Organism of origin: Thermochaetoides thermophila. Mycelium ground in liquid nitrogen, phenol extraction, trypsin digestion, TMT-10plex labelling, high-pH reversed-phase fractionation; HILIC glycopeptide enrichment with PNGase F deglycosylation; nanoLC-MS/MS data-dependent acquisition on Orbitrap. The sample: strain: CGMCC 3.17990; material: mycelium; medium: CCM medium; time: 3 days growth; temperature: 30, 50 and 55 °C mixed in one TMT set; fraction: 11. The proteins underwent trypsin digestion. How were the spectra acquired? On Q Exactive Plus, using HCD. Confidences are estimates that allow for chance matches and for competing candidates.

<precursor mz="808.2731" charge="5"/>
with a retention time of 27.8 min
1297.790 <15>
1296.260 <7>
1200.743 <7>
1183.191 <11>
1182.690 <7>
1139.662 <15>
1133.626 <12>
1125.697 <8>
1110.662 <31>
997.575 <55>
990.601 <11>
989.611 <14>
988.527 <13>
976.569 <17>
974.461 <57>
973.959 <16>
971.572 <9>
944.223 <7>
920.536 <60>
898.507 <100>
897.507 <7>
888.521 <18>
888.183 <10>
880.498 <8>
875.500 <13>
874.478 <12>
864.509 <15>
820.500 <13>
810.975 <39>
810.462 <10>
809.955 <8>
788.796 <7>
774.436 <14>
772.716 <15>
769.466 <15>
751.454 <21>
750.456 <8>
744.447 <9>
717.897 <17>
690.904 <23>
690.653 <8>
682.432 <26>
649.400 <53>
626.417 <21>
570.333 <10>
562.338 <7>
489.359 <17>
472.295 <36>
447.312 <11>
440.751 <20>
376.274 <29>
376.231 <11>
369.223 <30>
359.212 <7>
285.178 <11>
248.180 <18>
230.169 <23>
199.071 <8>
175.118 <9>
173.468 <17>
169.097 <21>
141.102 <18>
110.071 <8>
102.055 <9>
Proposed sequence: [TMT6plex]-EIPLSEVLPAPAGGIDTGIK[TMT6plex]PPEPPIGIGHHIK[TMT6plex]
Confidence: 99%
Mods: a TMT 6/10/11-plex tag on the N-terminus, a TMT 6/10/11-plex tag on K20 and a TMT 6/10/11-plex tag on K33; Molecular formula: C178[13C]12H309N42[15N]3O50; Monoisotopic mass: 4036.3334 Da; Backbone bonds with an ion: 22 of 32; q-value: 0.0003; Protein match: Homoserine kinase (CTHT_0062710, G0SE72); Precursor neutral mass: 4036.329 Da; Order taken from the database: P3-L4, G13-I15, T17-I19, P21-E23, P25-I26, G27-I28, G29-H30
Interpreted peaks: 102.055 E immonium, 110.071 H immonium, 141.102 PA-CO internal, 169.097 PA internal, 230.169 cleaved tag, 359.212 b1, 376.274 y1, 472.295 b2, 489.359 y2, 626.417 y3, 649.400 y10++, 682.432 b4, 750.456 y17+++, 751.454 b5-H2O, 769.466 b5, 788.796 y18+++, 810.975 y13++, 820.500 y5, 864.509 y21+++, 880.498 b6-H2O, 888.183 y22+++, 888.521 y22+++ isotope, 898.507 b6, 920.536 y23+++, 944.223 y24+++, 976.569 y25+++, 989.611 y14++, 990.601 y7, 997.575 b7, 1110.662 b8, 1182.690 y18++, 1183.191 y18++ isotope, 1200.743 y9, 1296.260 y21++, 1297.790 y10